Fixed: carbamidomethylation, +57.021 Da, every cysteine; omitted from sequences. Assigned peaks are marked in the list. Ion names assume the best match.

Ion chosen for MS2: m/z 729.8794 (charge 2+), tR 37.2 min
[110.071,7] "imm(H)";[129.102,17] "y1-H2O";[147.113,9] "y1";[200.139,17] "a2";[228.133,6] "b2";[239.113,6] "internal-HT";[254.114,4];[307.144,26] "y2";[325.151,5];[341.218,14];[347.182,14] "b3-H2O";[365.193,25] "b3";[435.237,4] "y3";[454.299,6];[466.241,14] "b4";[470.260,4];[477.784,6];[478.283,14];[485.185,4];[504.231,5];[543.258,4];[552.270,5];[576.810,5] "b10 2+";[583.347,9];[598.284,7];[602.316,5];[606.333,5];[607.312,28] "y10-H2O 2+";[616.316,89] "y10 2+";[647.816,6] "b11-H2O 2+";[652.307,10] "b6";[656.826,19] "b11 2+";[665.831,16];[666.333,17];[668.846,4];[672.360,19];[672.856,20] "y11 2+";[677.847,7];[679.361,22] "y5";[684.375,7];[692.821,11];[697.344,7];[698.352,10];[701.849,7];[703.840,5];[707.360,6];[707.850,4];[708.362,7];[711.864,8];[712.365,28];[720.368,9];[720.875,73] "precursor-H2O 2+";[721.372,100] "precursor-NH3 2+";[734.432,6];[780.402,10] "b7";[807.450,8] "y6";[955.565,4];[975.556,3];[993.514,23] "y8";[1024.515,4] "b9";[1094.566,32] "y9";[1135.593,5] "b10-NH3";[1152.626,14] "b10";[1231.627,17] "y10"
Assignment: NIHTGEKPFKCK (confidence 0.99)
Formula: C64H103N19O18S | Theoretical neutral mass: 1457.7449 Da | Intensity explained: 69% | Bond coverage: 9 of 11

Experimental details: Experimental condition: run type: standard. The experiment used HCD for fragmentation. Source: synthetic peptides.